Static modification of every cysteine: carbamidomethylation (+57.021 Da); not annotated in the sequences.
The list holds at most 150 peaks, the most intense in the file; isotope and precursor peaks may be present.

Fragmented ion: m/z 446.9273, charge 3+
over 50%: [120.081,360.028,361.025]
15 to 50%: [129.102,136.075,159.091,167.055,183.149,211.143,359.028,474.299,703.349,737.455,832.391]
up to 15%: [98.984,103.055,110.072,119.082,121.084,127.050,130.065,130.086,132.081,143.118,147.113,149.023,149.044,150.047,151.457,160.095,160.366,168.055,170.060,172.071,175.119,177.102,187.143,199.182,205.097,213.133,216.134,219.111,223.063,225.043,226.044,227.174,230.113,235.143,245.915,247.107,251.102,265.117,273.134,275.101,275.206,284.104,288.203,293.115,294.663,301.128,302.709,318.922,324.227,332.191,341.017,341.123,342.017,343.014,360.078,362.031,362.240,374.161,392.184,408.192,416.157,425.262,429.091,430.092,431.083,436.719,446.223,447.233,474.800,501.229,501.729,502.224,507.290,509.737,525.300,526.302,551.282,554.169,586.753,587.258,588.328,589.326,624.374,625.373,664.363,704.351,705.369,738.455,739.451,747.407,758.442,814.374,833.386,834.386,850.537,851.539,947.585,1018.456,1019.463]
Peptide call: EYVPLLVYSKK
Confidence: 0.99
Alternative assignments: none found
Mods: none; Mass error: +0.4 ppm; Matched intensity: 22%; Species: Bacillus atrophaeus
Fragment assignments: y1-H2O 129.102, y1-NH3 130.086, immonium Y 136.075, y1 147.113, a2 265.117, b2-H2O 275.101, y2 275.206, b2 293.115, y3 362.240, b3 392.184, y8 2+ 474.299, y8 2+ 13C 474.800, y4-H2O 507.290, y4 525.300, y4 13C 526.302, b10-NH3 2+ 588.328, y5 624.374, y5 13C 625.373, y6 737.455, y6 13C 738.455, y6 13C2 739.451, y7 850.537, y7 13C 851.539, y8 947.585

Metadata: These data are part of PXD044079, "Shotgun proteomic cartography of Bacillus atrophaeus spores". Sample organism: Bacillus atrophaeus ATCC 9372. Experimental condition: strain: ATCC 9372; material: spores; extract: SDS-PAGE single band, trypsin digest. Proteolysis: trypsin. The mass spectrometer used for acquisition was Q Exactive HF.